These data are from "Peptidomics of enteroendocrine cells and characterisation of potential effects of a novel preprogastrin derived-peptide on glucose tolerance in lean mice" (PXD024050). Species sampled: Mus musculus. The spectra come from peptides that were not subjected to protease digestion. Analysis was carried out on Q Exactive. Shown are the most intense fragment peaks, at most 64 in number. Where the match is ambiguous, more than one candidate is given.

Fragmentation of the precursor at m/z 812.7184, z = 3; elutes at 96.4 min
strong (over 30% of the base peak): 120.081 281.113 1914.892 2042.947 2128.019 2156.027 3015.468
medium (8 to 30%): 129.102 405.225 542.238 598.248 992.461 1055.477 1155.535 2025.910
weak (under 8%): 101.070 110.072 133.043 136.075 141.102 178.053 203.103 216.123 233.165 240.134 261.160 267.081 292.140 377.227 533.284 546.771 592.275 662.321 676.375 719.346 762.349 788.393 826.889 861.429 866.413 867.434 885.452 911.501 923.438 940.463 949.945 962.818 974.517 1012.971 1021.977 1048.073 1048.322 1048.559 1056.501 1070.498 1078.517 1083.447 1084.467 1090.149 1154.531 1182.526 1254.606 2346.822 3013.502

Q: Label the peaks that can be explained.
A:
281.113 → y2 +FD
940.463 → y7
1155.535 → y9 +TN
1254.606 → y10 +V
292.140 → b3 +PGH
405.225 → b4 +L
533.284 → b5 +Q
662.321 → b6 +E
719.346 → b7 +G
866.413 → b8 +F
923.438 → b9 +G
542.238 → b10++ +C(cam)
1182.526 → b11 +V
826.889 → b15++
1914.892 → b17 +FD
2042.947 → b18 +Q
1021.977 → b18++
2156.027 → b19 +L
1078.517 → b19++
2025.910 → b18-NH3
1012.971 → b18-H2O++
377.227 → a4
233.165 → int. LF-CO
261.160 → int. LF
101.070 → Q immonium
110.072 → H immonium
120.081 → F immonium
133.043 → C(cam) immonium

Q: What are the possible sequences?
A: PGHLQEGFGC(cam)VVTNRFDQLFD
Estimated confidence: 99%

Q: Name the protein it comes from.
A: SERPINE1 mRNA-binding protein 1 (Serbp1, Q9CY58), residues 2 to 22.